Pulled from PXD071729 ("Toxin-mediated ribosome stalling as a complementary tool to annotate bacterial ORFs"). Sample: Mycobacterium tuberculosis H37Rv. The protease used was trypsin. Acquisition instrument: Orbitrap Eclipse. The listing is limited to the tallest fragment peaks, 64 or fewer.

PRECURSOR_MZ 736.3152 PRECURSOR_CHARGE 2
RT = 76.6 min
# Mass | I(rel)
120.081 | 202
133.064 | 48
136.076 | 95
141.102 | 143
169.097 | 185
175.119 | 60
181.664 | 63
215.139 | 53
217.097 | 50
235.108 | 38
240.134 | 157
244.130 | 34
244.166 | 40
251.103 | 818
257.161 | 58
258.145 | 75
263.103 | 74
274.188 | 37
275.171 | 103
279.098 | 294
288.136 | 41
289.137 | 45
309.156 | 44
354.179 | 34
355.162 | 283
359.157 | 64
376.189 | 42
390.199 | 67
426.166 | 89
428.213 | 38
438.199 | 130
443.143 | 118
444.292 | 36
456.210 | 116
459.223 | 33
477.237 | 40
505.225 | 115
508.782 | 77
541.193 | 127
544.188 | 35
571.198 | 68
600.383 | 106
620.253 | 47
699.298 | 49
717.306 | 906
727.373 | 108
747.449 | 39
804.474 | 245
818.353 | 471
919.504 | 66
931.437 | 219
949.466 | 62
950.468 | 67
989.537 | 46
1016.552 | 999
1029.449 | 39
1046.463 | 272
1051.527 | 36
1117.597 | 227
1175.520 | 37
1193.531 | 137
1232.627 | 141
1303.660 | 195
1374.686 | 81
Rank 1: DYFDLTPDDDQK
Probability: 0.99
Not ruled out: none found
Elemental formula: C64H90N14O26
Matched intensity: 53%
Neutral mass: 1470.616 Da
Ion assignments:
275.171 → y2
390.199 → y3
505.225 → y4
620.253 → y5
717.306 → y6
359.157 → y6^2
818.353 → y7
931.437 → y8
1046.463 → y9
1193.531 → y10
279.098 → b2
426.166 → b3
541.193 → b4
257.161 → y2-18
258.145 → y2-17
699.298 → y6-18
1175.520 → y10-18
251.103 → a2
215.139 → int. LT
235.108 → int. FD-28
263.103 → int. FD
376.189 → int. FDL
443.143 → int. PDDD
477.237 → int. FDLT
571.198 → int. PDDDQ
120.081 → imm. F
136.076 → imm. Y